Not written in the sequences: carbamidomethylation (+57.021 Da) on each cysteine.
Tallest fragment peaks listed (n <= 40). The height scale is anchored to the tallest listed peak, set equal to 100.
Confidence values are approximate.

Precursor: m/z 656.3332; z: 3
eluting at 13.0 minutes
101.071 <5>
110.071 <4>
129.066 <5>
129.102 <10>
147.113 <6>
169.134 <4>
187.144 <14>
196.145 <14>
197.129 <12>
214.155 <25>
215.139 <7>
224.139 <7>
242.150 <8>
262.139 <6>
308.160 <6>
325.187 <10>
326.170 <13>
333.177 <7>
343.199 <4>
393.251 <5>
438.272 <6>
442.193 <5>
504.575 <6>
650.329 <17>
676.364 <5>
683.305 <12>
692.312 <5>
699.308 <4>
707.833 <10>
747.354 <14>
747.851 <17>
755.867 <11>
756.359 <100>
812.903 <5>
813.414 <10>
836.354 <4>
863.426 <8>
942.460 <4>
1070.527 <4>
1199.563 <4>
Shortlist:
#1 QITIPSQEQEHSQKAN[Deamidated]K - 0.98
Chemical formula: C82H135N25O31; Monoisotopic mass: 1965.9756 Da; Precursor mass error: +1.1 ppm; Share of listed intensity explained: 82%; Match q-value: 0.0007; Order not shown by the fragments: Q1-I2, S6-Q7, S12-K14
Marked peaks: 756.359 is y13(2+), 214.155 is a2, 747.851 is y13-17(2+), 650.329 is precursor-18(3+), 747.354 is y13-18(2+), 187.144 is internal-IT-28, 326.170 is b3-17, 197.129 is internal-IT-18, 707.833 is y12(2+), 813.414 is y7, 325.187 is b3-18, 129.102 is y1-18, 863.426 is y15(2+), 242.150 is b2, 224.139 is b2-18, 215.139 is internal-IT, 333.177 is y3, 147.113 is y1, 438.272 is b4-18, 262.139 is y2, 676.364 is y6, 812.903 is y14(2+), 442.193 is internal-PSQE, 101.071 is a1, 942.460 is y8, 343.199 is b3, 1199.563 is y10, 1070.527 is y9, 110.071 is Imm-H

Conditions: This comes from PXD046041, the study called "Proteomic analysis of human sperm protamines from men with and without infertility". The sample material stems from Homo sapiens. Conditions of this sample: material: sperm; extract: acid-extracted protamines, gel bands of protamine 1 and 2. Proteins were proteolysed with trypsin. The instrument was Orbitrap Fusion Lumos.